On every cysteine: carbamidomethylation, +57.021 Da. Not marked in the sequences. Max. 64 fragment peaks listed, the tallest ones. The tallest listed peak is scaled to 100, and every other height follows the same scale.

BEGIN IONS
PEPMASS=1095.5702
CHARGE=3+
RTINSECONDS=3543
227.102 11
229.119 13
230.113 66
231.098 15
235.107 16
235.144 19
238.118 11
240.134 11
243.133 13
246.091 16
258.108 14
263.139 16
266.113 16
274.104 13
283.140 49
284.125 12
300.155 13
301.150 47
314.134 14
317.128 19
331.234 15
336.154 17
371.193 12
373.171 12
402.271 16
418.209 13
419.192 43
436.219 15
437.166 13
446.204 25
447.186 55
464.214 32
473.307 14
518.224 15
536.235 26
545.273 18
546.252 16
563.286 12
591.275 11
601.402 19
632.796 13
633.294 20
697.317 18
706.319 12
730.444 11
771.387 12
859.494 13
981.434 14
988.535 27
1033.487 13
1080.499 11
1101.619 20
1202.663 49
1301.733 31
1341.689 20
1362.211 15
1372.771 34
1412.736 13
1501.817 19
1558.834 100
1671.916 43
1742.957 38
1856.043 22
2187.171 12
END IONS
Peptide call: QTAYVSADYVTTELALGEAVTIEEEKAALAK, very strong
Mods: none; Precursor mass error: +5.4 ppm; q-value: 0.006; Protein's organism: Roseburia intestinalis; Measured neutral mass: 3283.689 Da; Specificity: one end was not made by the enzyme; Residues the ladder does not order: Q1-T2, S6-V10, T11-E13, L29-K31
Peak identities:
y3: 331.234
y4: 402.271
y5: 473.307
y6: 601.402
y7: 730.444
y8: 859.494
y9: 988.535
y10: 1101.619
y11: 1202.663
y12: 1301.733
y13: 1372.771
y14: 1501.817
y15: 1558.834
y16: 1671.916
y17: 1742.957
y18: 1856.043
y21: 2187.171
b2: 230.113
b3: 301.150
b4: 464.214
b5: 563.286
b3-H2O: 283.140
b3-NH3: 284.125
b4-H2O: 446.204
b4-NH3: 447.186
b5-H2O: 545.273
b5-NH3: 546.252
b6-NH3: 633.294
b9-H2O: 981.434
b10-H2O: 1080.499
a4: 436.219
int TE: 231.098
int AY: 235.107
int YV-CO: 235.144
int EL: 243.133
int GEA: 258.108
int YV: 263.139
int SAD: 274.104
int LGE: 300.155
int TAY: 336.154
int ALGE: 371.193
int VSAD: 373.171
int SADY: 437.166

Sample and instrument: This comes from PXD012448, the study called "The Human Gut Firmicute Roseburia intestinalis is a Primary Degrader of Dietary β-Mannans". Sample species: Roseburia intestinalis L1-82. Sample conditions: strain: L1-82; genome: PRJNA30005; medium: YCFA with 0.5% glucose; time: mid-exponential phase. Enzyme used for proteolysis: trypsin. The fragmentation method was HCD, and the measurements were made on Q Exactive.